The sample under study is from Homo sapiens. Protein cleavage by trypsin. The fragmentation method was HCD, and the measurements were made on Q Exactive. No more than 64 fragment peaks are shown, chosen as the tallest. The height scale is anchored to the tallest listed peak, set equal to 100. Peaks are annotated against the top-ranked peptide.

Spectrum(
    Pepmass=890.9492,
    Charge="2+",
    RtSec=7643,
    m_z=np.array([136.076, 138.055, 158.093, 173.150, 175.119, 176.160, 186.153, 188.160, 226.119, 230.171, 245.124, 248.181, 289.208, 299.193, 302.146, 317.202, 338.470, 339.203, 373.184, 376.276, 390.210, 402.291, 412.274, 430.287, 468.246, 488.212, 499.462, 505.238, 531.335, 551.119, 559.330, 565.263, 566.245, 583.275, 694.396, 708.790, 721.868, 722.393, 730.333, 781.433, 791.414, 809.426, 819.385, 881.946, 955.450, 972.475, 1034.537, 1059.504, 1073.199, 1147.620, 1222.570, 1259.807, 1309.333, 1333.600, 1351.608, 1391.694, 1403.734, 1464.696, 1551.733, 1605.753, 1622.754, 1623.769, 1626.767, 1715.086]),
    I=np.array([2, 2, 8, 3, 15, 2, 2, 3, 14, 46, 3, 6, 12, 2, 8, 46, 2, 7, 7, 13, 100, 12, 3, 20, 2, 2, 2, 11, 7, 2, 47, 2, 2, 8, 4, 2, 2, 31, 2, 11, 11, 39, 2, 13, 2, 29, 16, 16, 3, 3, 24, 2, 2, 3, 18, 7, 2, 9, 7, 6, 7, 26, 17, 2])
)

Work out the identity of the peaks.
390.210 -> y4, 559.330 -> b3, 230.171 -> tag ion, 317.202 -> b1, 809.426 -> b5, 722.393 -> b4, 972.475 -> y9, 1222.570 -> y11, 430.287 -> b2, 1351.608 -> y12, 1034.537 -> b7, 1059.504 -> y10, 175.119 -> y1, 226.119 -> internal PQ, 881.946 -> p-H2O²⁺, 402.291 -> a2, 289.208 -> a1, 781.433 -> a5, 791.414 -> b5-H2O, 505.238 -> y5, 1464.696 -> y13, 158.093 -> y1-NH3, 583.275 -> internal PQLED, 302.146 -> y3-NH3, 1391.694 -> b10, 531.335 -> a3, 339.203 -> internal PQL, 373.184 -> y4-NH3, 694.396 -> a4, 1147.620 -> b8, 1333.600 -> y12-H2O, 245.124 -> y2-NH3, 412.274 -> b2-H2O, 955.450 -> y9-NH3, 136.076 -> imm. Y, 468.246 -> internal PQLE, 488.212 -> y5-NH3, 730.333 -> y7-NH3

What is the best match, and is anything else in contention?
#1 [TMT6plex]-SIEYSPQLEDAGSR - firm

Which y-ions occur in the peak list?
y1, y4, y5, y9, y10, y11, y12 and y13.